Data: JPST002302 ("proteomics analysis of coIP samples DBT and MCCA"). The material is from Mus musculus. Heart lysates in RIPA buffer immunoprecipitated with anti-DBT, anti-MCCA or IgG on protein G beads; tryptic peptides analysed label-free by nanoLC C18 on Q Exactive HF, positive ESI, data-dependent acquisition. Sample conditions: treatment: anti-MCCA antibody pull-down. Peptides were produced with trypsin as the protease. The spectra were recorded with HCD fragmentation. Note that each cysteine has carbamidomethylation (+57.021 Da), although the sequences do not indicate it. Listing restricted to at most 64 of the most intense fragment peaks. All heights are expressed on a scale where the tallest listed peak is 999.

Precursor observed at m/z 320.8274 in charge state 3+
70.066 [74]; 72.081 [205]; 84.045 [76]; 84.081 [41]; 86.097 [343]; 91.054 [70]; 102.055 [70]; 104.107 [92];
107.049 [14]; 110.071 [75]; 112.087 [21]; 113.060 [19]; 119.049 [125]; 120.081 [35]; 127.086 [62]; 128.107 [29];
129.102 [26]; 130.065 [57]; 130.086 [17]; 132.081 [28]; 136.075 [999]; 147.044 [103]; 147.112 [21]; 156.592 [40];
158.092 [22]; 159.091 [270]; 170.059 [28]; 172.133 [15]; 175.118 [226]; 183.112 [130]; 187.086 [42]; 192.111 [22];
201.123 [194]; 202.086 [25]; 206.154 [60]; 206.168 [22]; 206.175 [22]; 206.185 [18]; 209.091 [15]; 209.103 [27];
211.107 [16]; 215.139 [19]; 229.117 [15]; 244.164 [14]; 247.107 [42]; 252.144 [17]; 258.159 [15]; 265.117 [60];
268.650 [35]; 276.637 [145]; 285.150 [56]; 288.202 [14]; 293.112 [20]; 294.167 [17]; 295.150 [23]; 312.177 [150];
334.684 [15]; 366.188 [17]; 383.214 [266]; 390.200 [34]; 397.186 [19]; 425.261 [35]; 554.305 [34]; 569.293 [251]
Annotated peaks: [(175.12, "y1 +R"), (312.18, "y2 +H"), (156.59, "y2++"), (383.21, "y3 +A"), (192.11, "y3++"), (569.29, "y4 +W"), (285.15, "y4++"), (334.68, "y5++ +V"), (293.11, "b2 +YE"), (158.09, "y1-NH3"), (294.17, "y2-H2O"), (295.15, "y2-NH3"), (366.19, "y3-NH3"), (276.64, "y4-NH3++"), (390.20, "y6-H2O++"), (265.12, "a2"), (201.12, "int EV-CO"), (209.10, "int AH"), (211.11, "int EV-H2O"), (229.12, "int EV"), (72.08, "imm V"), (84.05, "imm E-H2O"), (102.06, "imm E"), (110.07, "imm H"), (112.09, "imm R-NH3"), (136.08, "imm Y"), (159.09, "imm W")]
What it could be:
  YEVWAHR (prob. 0.99)
Mods: none; Calculated monoisotopic mass: 959.4613 Da; Precursor mass error: -1.0 ppm; Matched intensity: 65%; Bonds covered: 5 of 6; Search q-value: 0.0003; Protein: Alpha-mannosidase 2C1 (Man2c1, Q91W89); Neutral mass: 959.460 Da; Stretches of unproven order: Y1-E2